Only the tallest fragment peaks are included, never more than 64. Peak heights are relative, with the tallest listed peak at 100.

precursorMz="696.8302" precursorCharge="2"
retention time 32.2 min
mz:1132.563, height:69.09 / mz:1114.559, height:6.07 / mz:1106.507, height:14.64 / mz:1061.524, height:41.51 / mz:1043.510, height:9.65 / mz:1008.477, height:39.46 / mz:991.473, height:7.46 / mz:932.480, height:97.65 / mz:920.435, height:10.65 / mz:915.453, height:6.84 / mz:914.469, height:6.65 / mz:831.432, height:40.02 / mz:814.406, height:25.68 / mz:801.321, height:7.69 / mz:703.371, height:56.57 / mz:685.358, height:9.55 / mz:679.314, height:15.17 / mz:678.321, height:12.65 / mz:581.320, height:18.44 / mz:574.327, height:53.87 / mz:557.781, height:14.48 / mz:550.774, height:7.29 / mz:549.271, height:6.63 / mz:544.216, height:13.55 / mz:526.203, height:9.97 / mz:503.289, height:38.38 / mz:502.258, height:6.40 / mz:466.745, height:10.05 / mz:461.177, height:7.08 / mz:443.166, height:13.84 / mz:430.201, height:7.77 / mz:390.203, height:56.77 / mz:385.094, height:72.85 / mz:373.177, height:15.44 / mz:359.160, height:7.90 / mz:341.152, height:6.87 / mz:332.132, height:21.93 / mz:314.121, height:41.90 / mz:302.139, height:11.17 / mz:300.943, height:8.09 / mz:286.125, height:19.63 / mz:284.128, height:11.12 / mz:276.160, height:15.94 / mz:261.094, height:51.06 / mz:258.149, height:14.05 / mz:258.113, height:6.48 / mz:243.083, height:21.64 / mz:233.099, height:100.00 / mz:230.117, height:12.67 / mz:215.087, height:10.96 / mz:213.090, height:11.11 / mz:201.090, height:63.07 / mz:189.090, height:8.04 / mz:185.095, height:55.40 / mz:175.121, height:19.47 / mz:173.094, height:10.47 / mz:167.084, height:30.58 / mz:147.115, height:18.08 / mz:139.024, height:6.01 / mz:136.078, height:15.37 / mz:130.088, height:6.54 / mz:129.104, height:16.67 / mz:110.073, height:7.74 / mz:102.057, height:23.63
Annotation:
  147.12 y1 +K
  276.16 y2 +E
  390.20 y3 +N
  503.29 y4 +L
  574.33 y5 +A
  703.37 y6 +E
  831.43 y7 +Q
  932.48 y8 +T
  466.75 y8++
  1061.52 y9 +E
  1132.56 y10 +A
  261.09 b2 +EM
  332.13 b3 +A
  461.18 b4 +E
  129.10 y1-H2O
  130.09 y1-NH3
  258.15 y2-H2O
  373.18 y3-NH3
  685.36 y6-H2O
  814.41 y7-NH3
  914.47 y8-H2O
  915.45 y8-NH3
  1043.51 y9-H2O
  1114.56 y10-H2O
  557.78 y10-H2O++
  243.08 b2-H2O
  314.12 b3-H2O
  443.17 b4-H2O
  544.22 b5-H2O
  801.32 b7-H2O
  102.06 a1
  233.10 a2
  173.09 internal AE-CO
  201.09 internal AE
  230.12 internal TQ
  258.11 internal QE
  284.13 internal AET-H2O
  302.14 internal AET
  341.15 internal ETQ-H2O
  359.16 internal ETQ
  430.20 internal AETQ
Match: EMAETQEALNEK [secure, 99%]
Calculated mass: 1391.6239 Da
Precursor mass error: +15.8 ppm
Matched intensity: 72%
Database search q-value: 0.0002
From protein: Nucleoid-associated protein RAK27_12075 (RAK27_12075, A0AAW9K6Q2)
Position in protein: 20-31
Species: Carnobacterium maltaromaticum
Order not shown by the fragments: E1-M2

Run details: The sample: material: bacterial cells; medium: meat simulation medium; time: exponential growth phase. Enzyme used for proteolysis: trypsin. Spectra from Q Exactive HF-X, fragmentation method HCD.